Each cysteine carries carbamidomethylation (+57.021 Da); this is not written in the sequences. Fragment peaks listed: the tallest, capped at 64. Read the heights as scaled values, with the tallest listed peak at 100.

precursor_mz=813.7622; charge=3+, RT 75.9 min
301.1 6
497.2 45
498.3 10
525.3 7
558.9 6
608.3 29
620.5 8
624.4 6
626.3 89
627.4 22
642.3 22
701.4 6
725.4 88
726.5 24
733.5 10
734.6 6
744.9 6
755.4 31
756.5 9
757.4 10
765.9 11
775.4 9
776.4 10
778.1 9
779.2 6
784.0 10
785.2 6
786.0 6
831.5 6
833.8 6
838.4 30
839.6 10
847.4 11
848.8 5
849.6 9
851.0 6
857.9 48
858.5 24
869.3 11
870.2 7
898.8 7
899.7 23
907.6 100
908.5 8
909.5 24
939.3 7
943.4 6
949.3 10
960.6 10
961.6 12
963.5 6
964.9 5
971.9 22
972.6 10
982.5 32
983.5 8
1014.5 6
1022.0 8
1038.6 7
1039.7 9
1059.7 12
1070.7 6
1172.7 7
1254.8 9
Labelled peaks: 301.1 is y3; 497.2 is y5; 498.3 is y5 isotope; 525.3 is b6-H2O; 608.3 is y6-H2O; 624.4 is b7-H2O; 626.3 is y6; 627.4 is y6 isotope; 642.3 is b7; 725.4 is y7; 726.5 is y7 isotope; 755.4 is b8; 756.5 is b8 isotope; 765.9 is b16 2+; 786.0 is y16 2+; 838.4 is y8; 839.6 is y8 isotope; 857.9 is b18 2+; 869.3 is b9; 870.2 is b9 isotope; 899.7 is y18 2+; 907.6 is b19 2+; 909.5 is y9; 949.3 is y19 2+; 971.9 is b20 2+; 982.5 is b10; 983.5 is b10 isotope; 1038.6 is y10; 1254.8 is b14
Best match: DGAVSLVINLGSGAFEAIVEPVN[Ammonia-loss]GK
Confidence in the match: 0.70
Precursor neutral mass: 2438.265 Da

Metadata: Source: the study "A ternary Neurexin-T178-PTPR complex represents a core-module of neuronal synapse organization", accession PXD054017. The study's record names Mus musculus and Rattus norvegicus. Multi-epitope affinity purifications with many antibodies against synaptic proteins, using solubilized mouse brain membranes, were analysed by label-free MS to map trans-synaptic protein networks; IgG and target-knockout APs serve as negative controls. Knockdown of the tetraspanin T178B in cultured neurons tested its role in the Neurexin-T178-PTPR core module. Conditions of this sample: material: brain membrane fraction; treatment: affinity purification with anti-NRX1A; method: Orbitrap Elite, CID top10. Proteins were cut into peptides with trypsin. Peptide fragmentation: CID. Low-resolution MS/MS; allow 0.5 m/z on fragment masses.